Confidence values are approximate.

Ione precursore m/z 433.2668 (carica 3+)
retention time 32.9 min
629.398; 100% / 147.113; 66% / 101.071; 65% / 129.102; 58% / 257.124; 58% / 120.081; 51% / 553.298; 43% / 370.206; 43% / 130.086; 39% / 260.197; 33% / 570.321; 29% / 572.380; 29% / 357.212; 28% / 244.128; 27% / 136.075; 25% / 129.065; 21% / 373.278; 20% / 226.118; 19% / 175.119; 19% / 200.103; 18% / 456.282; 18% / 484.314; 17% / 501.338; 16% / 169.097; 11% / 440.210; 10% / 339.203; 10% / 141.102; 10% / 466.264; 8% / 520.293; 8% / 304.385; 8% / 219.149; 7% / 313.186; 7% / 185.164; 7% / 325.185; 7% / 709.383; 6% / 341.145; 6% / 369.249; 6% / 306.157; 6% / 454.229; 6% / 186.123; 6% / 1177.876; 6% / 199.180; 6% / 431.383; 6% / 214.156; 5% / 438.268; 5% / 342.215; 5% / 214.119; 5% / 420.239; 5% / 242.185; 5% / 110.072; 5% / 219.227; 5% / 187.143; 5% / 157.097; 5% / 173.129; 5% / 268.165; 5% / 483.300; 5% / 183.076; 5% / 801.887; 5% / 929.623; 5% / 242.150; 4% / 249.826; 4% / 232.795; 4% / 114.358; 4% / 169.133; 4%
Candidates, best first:
* DKIVNVGAQLIK (confident)
Modifications: none
Molecular formula: C58H104N16O17
Theoretical neutral mass: 1296.7765 Da
Explained intensity: 75%
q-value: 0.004
Protein: CCT-eta (PCOR1329_LOCUS28902, A0ABN9SFN6)
Residues: 607-618
Precursor neutral mass: 1296.779 Da
What each peak is: 101.071 = imm. Q, 129.065 = internal GA, 129.102 = y1-18, 130.086 = y1-17, 147.113 = y1, 157.097 = internal VG, 186.123 = internal VN-28, 187.143 = y3^2, 200.103 = internal AQ, 214.119 = internal VN, 214.156 = internal QL-28, 226.118 = b2-18, 242.150 = internal QL, 242.185 = y2-18, 244.128 = b2, 257.124 = internal GAQ, 260.197 = y2, 313.186 = internal VNV, 339.203 = b3-18, 357.212 = b3, 370.206 = internal VNVG, 373.278 = y3, 438.268 = b4-18, 456.282 = b4, 484.314 = y4-17, 501.338 = y4, 553.298 = b5-17, 570.321 = b5, 572.380 = y5, 629.398 = y6, 709.383 = b7-17

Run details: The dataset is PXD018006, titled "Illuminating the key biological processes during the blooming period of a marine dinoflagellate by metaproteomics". The sample was prepared from Prorocentrum donghaiense. The sample: material: cells (field phytoplankton); setting: coastal sea, dinoflagellate bloom area; extract: tryptic peptides, high-pH reversed-phase fraction. The enzyme used for digestion was trypsin. Mass spectrometer Q Exactive HF, fragmentation HCD.